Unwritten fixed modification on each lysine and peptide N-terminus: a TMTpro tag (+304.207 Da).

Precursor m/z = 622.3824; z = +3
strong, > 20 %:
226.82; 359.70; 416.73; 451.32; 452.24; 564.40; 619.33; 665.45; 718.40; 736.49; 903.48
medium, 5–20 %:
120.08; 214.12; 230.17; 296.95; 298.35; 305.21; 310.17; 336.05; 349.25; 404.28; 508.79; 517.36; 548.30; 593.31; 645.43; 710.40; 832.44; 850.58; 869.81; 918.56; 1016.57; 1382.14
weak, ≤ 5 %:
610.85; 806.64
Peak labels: {"int VN": 214.12, "intact tag": 305.21, "y1": 451.32, "b2": 548.30, "y2": 564.40, "b3": 619.33, "y3": 665.45, "b4": 718.40, "y4": 736.49, "b5": 832.44, "b6": 903.48, "b7": 1016.57}
Candidate: NEAVNAIIATLK
Est. probability: 99%
Modified residues: only the fixed ones
Monoisotopic mass: 1864.1279 Da
Error: -1.4 ppm
Share of listed intensity explained: 48%
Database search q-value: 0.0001
Neutral mass: 1864.125 Da

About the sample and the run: The protease used was trypsin. The measurements were made on Orbitrap Fusion Lumos.